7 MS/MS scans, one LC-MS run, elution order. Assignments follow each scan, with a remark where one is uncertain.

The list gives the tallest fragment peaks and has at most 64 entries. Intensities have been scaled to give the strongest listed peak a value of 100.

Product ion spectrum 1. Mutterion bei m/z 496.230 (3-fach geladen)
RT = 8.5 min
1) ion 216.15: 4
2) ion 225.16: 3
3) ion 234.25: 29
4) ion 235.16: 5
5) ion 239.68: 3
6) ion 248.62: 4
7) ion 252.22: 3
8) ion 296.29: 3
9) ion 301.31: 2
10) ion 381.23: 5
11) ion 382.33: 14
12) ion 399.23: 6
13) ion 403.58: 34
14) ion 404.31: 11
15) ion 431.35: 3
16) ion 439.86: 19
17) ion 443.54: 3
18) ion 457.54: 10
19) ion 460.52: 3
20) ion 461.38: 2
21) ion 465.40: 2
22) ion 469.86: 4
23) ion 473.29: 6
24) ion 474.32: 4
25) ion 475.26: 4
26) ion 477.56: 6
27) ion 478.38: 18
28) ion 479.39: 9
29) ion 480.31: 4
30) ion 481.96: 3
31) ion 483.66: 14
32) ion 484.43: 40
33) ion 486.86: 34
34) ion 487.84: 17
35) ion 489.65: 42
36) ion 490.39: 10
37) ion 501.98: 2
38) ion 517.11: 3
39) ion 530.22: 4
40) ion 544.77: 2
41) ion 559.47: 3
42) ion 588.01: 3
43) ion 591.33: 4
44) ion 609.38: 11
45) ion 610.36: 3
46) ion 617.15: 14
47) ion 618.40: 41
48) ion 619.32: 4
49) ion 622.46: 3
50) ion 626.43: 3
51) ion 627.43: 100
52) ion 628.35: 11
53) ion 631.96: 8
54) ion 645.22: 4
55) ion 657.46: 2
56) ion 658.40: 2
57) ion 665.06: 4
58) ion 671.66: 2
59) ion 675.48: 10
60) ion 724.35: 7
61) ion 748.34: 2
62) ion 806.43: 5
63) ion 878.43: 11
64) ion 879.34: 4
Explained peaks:
m/z 216.15: y2-H2O+
m/z 225.16: b2+
m/z 234.25: y2+
m/z 381.23: b4-H2O+
m/z 382.33: y7++ or b8-H2O++
m/z 399.23: b4+
m/z 439.86: y8++ or b9-H2O++
m/z 490.39: p-H2O+++
m/z 544.77: y10++
m/z 609.38: b6+
m/z 610.36: b6+ 13C
m/z 618.40: b12-H2O++
m/z 627.43: b12++
m/z 631.96: y12++
m/z 675.48: y13++
m/z 724.35: b7+
m/z 878.43: y8+
m/z 879.34: y8+ 13C
Candidate: HSSSPLN[+0.9840]GDNKDSK
Match probability: 0.98
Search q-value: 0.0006
Observed mass: 1485.668 Da

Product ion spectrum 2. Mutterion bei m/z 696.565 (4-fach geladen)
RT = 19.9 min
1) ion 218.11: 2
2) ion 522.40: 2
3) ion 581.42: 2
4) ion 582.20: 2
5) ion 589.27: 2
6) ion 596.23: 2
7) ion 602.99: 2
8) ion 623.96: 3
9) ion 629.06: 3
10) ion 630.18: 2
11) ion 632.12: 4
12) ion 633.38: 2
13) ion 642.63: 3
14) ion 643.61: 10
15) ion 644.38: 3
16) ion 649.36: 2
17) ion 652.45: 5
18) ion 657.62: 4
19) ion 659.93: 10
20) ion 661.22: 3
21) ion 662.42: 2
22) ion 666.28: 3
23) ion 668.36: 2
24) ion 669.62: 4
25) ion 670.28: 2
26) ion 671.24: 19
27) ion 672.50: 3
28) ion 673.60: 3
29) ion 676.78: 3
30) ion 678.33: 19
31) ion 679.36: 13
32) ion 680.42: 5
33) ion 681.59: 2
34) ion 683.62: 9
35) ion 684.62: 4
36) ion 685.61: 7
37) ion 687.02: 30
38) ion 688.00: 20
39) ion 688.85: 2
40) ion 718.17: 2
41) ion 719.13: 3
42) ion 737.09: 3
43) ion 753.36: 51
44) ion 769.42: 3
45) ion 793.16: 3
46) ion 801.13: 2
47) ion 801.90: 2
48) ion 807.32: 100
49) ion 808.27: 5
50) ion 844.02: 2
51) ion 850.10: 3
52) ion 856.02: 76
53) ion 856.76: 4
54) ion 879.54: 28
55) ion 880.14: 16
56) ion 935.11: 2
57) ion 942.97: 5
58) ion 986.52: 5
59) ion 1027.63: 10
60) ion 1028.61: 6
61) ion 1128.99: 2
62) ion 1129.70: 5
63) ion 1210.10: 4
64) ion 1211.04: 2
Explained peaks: no ion series assigned
Candidate: no peptide assigned
Observed mass: 2782.231 Da

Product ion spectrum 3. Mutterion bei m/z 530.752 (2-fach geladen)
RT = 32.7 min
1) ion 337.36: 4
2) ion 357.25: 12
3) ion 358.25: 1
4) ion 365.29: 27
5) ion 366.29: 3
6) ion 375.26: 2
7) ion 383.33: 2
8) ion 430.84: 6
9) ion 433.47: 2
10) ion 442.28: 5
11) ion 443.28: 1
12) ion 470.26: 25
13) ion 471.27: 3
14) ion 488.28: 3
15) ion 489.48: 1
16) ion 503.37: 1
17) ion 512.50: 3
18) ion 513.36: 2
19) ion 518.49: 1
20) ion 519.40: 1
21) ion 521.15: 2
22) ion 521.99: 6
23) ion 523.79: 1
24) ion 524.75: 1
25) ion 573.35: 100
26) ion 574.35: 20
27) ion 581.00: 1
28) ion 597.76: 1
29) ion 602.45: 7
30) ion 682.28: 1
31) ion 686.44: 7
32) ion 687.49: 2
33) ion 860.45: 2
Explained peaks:
m/z 357.25: b3-H2O+
m/z 358.25: b3-H2O+ 13C
m/z 375.26: b3+
m/z 430.84: y7++
m/z 470.26: b4-H2O+
m/z 488.28: b4+
m/z 521.99: p-H2O++
m/z 573.35: y5+
m/z 574.35: y5+ 13C
m/z 686.44: y6+
m/z 687.49: y6+ 13C
m/z 860.45: y7+
Candidate: EAC[+71.0371]IPEEAK
Match probability: 0.40
Observed mass: 1059.489 Da

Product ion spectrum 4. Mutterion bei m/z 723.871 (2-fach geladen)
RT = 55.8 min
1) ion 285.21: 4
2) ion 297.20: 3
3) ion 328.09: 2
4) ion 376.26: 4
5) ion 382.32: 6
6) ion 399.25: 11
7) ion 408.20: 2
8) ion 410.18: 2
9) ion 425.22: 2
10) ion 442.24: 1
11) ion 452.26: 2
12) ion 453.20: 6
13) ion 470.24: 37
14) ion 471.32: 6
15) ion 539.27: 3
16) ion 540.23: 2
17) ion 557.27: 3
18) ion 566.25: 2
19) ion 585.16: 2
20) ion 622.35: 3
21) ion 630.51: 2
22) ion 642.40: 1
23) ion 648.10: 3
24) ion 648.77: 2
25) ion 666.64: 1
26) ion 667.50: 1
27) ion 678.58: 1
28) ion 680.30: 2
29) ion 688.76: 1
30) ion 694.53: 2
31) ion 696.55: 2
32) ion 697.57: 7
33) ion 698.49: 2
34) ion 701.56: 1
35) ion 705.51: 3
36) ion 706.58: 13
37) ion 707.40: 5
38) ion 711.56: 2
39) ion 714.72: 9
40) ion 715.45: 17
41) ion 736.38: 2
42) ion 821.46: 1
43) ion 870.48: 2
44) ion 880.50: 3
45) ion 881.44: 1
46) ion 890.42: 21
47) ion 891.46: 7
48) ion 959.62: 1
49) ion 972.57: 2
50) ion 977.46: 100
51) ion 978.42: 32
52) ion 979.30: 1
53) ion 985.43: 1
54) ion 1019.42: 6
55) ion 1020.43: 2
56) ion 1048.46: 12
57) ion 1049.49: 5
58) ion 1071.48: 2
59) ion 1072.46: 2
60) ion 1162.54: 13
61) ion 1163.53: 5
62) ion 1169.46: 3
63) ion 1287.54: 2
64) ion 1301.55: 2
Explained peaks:
m/z 285.21: b2+
m/z 376.26: y4+
m/z 382.32: b3-NH3+
m/z 399.25: b3+
m/z 452.26: b4-H2O+
m/z 453.20: b4-NH3+
m/z 470.24: b4+
m/z 471.32: b4+ 13C
m/z 539.27: a5+
m/z 622.35: y6+
m/z 714.72: p-H2O++
m/z 880.50: y9+
m/z 881.44: y9+ 13C
m/z 972.57: b9+
m/z 977.46: y10+
m/z 978.42: y10+ 13C
m/z 1048.46: y11+
m/z 1049.49: y11+ 13C
m/z 1071.48: b10+
m/z 1072.46: b10+ 13C
m/z 1162.54: y12+
m/z 1163.53: y12+ 13C
Candidate: [+57.0215]-LNNAPGSNFVSAAK
Match probability: 0.55
Observed mass: 1445.727 Da

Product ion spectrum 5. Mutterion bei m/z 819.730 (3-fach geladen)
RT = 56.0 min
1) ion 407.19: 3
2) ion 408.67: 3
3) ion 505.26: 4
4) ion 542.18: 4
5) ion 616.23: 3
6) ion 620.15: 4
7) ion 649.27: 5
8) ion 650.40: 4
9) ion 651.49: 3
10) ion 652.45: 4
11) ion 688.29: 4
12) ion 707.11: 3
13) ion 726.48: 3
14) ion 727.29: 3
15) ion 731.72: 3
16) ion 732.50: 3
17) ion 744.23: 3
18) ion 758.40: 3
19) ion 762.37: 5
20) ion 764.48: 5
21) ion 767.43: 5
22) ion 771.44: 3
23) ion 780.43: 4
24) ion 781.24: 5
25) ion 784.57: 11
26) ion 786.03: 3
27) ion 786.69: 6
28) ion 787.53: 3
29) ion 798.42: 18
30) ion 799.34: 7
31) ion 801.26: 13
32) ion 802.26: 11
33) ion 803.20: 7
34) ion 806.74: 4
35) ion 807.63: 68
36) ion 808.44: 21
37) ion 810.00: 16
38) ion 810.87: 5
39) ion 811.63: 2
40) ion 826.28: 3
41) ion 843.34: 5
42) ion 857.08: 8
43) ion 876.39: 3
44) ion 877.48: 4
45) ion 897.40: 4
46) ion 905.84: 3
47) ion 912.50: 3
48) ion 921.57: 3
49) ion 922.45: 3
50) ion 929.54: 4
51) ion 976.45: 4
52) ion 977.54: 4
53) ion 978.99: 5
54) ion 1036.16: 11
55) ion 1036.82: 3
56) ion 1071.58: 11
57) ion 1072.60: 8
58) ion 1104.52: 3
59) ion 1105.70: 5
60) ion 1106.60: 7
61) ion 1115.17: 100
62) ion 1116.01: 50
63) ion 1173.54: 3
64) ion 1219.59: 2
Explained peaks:
m/z 505.26: y4+
m/z 620.15: y5+
m/z 744.23: b7+
m/z 764.48: b14++
m/z 798.42: y7-H2O+ or y14-H2O++
m/z 807.63: y14++
m/z 843.34: b8+
m/z 857.08: y15++
m/z 921.57: y16++
m/z 929.54: y8+
m/z 978.99: y17++
m/z 1036.16: y18++
m/z 1071.58: y19++
m/z 1115.17: y20++
m/z 1173.54: y10+
Candidate: VQSANDEVPSQKDEIPVDTEQK at M+1
Match probability: 0.99
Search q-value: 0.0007
Observed mass: 2456.168 Da (M+1 peak)

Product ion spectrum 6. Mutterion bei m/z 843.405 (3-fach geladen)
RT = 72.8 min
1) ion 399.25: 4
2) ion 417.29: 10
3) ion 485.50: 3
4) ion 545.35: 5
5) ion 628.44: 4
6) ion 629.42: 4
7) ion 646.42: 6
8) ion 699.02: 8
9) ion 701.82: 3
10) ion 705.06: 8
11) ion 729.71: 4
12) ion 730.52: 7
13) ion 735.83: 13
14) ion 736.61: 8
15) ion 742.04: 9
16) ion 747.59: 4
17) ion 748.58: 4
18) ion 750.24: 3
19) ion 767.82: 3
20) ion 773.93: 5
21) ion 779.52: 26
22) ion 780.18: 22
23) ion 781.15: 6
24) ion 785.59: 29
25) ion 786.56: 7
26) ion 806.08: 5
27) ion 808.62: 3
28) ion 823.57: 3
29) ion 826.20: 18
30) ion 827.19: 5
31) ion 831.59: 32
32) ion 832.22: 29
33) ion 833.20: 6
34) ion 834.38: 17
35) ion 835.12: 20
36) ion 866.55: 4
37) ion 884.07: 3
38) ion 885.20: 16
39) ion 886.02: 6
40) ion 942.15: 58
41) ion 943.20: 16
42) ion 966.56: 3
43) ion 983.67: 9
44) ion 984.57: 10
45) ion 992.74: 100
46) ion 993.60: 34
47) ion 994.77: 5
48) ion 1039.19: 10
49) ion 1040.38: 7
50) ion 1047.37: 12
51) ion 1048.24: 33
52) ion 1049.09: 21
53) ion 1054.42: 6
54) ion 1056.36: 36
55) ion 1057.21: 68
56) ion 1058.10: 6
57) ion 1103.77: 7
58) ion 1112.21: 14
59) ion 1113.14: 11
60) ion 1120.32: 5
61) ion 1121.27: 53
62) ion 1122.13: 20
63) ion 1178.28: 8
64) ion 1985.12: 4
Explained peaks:
m/z 399.25: b4-H2O+
m/z 417.29: b4+
m/z 545.35: b5+
m/z 779.52: y20-H2O+++
m/z 785.59: y20+++
m/z 806.08: y13++
m/z 834.38: y14++
m/z 885.20: y15++
m/z 942.15: y16++
m/z 983.67: y17-H2O++
m/z 992.74: y17++
m/z 1047.37: y18-H2O++
m/z 1056.36: y18++
m/z 1112.21: y19-H2O++
m/z 1121.27: y19++
Candidate: SSLEQTNTGGVYEIC[+71.0371]C[+57.0215]TEKPLK
Match probability: 0.35
Observed mass: 2527.193 Da

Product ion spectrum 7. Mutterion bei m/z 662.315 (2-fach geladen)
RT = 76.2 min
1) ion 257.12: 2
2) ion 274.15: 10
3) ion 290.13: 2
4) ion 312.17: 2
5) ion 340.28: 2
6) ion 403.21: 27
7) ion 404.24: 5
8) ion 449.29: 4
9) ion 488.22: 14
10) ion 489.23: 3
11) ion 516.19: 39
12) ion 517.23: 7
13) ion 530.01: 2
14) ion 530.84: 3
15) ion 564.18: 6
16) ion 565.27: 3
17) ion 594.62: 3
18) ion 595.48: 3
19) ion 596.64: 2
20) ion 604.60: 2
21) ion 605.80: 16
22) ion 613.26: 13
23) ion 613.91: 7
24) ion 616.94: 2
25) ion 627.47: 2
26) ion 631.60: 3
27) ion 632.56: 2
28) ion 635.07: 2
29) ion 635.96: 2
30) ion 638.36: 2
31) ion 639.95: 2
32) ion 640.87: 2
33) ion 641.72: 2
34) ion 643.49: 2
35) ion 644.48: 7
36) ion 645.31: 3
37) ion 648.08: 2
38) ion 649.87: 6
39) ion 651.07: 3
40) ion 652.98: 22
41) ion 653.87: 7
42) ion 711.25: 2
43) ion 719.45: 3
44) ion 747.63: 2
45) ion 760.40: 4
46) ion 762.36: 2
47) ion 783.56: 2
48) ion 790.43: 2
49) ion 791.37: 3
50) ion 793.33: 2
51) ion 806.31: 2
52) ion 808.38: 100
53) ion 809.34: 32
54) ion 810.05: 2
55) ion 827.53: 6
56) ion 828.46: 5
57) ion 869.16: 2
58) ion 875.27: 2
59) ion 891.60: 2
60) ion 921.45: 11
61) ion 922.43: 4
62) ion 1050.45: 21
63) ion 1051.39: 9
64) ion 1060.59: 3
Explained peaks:
m/z 274.15: b2+
m/z 403.21: b3+
m/z 404.24: b3+ 13C
m/z 449.29: y4+
m/z 488.22: a4+
m/z 516.19: b4+
m/z 517.23: b4+ 13C
m/z 564.18: y5+
m/z 565.27: y5+ 13C
m/z 605.80: y10++
m/z 613.26: b5+
m/z 652.98: p-H2O++
m/z 711.25: y6+
m/z 760.40: b6+
m/z 791.37: y7-NH3+
m/z 808.38: y7+
m/z 809.34: y7+ 13C
m/z 875.27: b7+
m/z 921.45: y8+
m/z 922.43: y8+ 13C
m/z 1050.45: y9+
m/z 1051.39: y9+ 13C
Candidate: IC[+57.0215]EIPFN[+0.9840]STNK
Match probability: 0.95
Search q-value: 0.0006
Observed mass: 1322.615 Da

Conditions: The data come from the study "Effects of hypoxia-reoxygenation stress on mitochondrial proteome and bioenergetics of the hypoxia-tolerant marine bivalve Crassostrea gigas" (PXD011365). In terms of species, the sample is from Magallana gigas. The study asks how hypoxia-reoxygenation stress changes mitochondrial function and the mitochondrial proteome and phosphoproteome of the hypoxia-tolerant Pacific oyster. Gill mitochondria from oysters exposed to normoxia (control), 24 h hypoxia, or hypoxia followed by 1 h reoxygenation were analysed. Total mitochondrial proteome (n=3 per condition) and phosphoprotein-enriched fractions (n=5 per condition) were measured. Digestion protease: trypsin. Ion dissociation was performed by CID. Fragment m/z values are accurate only to about 0.5.